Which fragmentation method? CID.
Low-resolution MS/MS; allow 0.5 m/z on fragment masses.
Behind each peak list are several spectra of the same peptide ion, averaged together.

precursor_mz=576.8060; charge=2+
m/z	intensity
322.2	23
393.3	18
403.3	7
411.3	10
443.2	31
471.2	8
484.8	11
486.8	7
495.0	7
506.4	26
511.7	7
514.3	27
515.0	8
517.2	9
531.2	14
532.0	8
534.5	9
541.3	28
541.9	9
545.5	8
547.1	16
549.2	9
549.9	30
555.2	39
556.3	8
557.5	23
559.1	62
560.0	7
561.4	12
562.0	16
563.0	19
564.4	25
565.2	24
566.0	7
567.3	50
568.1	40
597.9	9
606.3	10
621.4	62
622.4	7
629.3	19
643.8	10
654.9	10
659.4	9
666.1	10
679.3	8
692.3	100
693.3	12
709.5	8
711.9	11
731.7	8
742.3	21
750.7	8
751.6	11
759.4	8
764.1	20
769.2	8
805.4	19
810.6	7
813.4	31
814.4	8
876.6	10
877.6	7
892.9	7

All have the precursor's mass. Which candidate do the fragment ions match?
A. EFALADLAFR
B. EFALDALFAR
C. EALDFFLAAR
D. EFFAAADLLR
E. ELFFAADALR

The answer is A, EFALADLAFR.

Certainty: 99%
Fragment assignments: {"692.3": "y6", "621.4": "y5", "443.2": "b4-H2O", "813.4": "b8-H2O", "514.3": "b5-H2O", "506.4": "y4", "322.2": "y2", "805.4": "y7", "629.3": "b6-H2O", "393.3": "y3", "693.3": "y6 13C", "876.6": "y8", "814.4": "b8-H2O 13C", "622.4": "y5 13C", "403.3": "y7++", "877.6": "y8 13C"}